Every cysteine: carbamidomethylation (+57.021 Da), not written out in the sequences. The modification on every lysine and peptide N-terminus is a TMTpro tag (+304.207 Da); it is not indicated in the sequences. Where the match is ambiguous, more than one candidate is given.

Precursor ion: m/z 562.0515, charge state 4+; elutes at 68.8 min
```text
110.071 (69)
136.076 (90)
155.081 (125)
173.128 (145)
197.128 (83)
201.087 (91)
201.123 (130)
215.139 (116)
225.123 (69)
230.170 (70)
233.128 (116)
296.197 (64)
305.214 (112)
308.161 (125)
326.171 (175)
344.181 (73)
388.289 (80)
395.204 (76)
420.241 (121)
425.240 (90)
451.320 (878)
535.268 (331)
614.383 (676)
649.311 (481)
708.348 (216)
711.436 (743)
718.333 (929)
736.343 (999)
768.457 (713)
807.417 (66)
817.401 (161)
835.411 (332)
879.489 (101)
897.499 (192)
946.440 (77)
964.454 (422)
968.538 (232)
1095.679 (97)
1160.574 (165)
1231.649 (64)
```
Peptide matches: {"DDNSVELTVAEGPYK": "confident"}
Molecular formula: C86[13C]14H159N19[15N]4O34
Monoisotopic mass: 2244.1771 Da
Mass error: -0.1 ppm
Share of listed intensity explained: 91%
Protein: Glucosidase II alpha subunit (Ganab, D3ZAN3)
Organism: Rattus norvegicus
Stretches of unproven order: L7-V9
Ion assignments: 451.320: y1 +K, 614.383: y2 +Y, 711.436: y3 +P, 768.457: y4 +G, 897.499: y5 +E, 968.538: y6 +A, 420.241: b1 +D, 535.268: b2 +D, 649.311: b3 +N, 736.343: b4 +S, 835.411: b5 +V, 964.454: b6 +E, 879.489: y5-H2O, 718.333: b4-H2O, 817.401: b5-H2O, 946.440: b6-H2O, 1160.574: b8-H2O, 708.348: a4, 807.417: a5, 155.081: internal GP, 173.128: internal TV-CO, 197.128: internal LT-H2O, 201.087: internal AE, 201.123: internal TV, 215.139: internal LT, 326.171: internal ELT-H2O, 344.181: internal ELT, 136.076: imm Y, 305.214: cleaved tag

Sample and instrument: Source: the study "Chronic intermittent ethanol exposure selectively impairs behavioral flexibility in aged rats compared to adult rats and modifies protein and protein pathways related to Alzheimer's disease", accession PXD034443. Taxonomy: Rattus norvegicus. Experimental condition: material: hippocampus; time: young adult (8 weeks old at start); tmt mix: ethanol gavage and water gavage rats; fraction: 14. Digested with trypsin. Source instrument: Q Exactive HF.